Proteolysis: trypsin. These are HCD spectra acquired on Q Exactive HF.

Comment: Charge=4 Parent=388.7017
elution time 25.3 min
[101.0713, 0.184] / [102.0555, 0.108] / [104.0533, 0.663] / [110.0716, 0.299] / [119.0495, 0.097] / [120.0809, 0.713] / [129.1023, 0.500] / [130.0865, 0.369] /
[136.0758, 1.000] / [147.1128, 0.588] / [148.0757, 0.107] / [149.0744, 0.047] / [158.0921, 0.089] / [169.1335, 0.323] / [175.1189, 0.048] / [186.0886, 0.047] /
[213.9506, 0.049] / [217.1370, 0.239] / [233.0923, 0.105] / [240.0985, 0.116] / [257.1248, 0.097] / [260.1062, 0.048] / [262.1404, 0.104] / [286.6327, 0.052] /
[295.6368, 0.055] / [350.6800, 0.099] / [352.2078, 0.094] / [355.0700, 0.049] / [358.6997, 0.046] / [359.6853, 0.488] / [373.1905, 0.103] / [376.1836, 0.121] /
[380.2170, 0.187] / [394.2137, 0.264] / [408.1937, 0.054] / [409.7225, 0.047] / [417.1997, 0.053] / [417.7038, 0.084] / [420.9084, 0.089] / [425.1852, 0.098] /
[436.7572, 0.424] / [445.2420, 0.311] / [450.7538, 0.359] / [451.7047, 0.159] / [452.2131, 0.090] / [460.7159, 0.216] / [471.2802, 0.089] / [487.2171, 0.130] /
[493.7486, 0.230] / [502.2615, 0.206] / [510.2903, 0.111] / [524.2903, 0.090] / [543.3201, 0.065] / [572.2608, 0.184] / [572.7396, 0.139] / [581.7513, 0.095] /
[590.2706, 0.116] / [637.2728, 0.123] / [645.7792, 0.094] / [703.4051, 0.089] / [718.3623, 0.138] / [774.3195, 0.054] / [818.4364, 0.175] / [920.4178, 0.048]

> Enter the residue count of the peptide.
It has 14 residues.

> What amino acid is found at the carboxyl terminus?
It is lysine (K).

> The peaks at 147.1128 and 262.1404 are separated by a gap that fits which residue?
The gap is 115.0276, which matches aspartate (D), residue mass 115.0269.

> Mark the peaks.
immonium E 102.0555; immonium F 120.0809; y1-18 129.1023; y1-17 130.0865; y1 147.1128; y2 262.1404; y3 376.1836; b8^2 394.2137; b9^2 450.7538; y4-18 487.2171; b10^2 524.2903

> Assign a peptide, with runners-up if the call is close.
SRGGTRTALFENDK (confident, 99%)

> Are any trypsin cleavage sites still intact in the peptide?
Number missed: 2, directly after R2 and R6.